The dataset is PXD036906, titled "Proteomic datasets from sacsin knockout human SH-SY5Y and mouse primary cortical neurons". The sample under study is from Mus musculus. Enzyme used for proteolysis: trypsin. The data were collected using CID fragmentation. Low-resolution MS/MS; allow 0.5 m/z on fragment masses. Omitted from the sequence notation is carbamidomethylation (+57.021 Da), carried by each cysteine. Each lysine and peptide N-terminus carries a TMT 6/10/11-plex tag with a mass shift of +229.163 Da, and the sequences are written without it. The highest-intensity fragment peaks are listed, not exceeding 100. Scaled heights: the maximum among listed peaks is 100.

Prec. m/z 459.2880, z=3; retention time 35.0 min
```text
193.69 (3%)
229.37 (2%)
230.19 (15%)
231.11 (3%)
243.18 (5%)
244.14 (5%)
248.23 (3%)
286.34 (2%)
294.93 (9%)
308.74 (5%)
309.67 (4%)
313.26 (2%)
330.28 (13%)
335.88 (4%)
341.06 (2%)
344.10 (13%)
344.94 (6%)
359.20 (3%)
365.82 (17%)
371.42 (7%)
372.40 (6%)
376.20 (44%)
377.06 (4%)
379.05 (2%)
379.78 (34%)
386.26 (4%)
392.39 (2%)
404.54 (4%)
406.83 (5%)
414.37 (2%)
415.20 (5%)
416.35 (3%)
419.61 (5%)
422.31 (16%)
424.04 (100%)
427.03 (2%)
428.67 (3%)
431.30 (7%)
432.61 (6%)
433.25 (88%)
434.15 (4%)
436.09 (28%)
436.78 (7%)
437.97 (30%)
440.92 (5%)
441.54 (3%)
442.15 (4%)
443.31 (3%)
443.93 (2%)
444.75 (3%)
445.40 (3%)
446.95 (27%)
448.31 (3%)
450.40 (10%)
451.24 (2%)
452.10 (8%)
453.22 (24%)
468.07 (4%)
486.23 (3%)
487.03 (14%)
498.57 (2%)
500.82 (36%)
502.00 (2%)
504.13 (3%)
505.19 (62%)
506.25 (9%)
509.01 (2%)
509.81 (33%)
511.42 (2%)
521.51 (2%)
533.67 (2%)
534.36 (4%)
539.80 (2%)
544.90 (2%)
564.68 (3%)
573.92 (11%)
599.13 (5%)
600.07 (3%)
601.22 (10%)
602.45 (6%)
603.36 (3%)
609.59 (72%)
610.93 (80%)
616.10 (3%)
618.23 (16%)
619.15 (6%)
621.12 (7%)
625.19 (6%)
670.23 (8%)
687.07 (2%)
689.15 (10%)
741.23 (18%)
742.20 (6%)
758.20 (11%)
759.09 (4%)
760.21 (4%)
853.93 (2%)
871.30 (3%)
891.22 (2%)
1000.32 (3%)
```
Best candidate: RVMAAIEK, probability 99%
PTMs: only the fixed ones; Chemical formula: C55[13C]8H112N14[15N]2O15S; Cleavages seen: 6 of 7; Taxon: Mus musculus; Neutral mass: 1374.842 Da; Stretches of unproven order: V2-M3
Assigned peaks: 344.10 b4^2; 376.20 y1; 377.06 y1+i; 379.78 b5^2; 386.26 b1; 436.09 b6^2; 453.22 parent-18^3; 500.82 b7^2; 505.19 y2; 506.25 y2+i; 601.22 y3-17; 616.10 b3; 618.23 y3; 619.15 y3+i; 689.15 y4; 758.20 b5; 759.09 b5+i; 871.30 b6; 1000.32 b7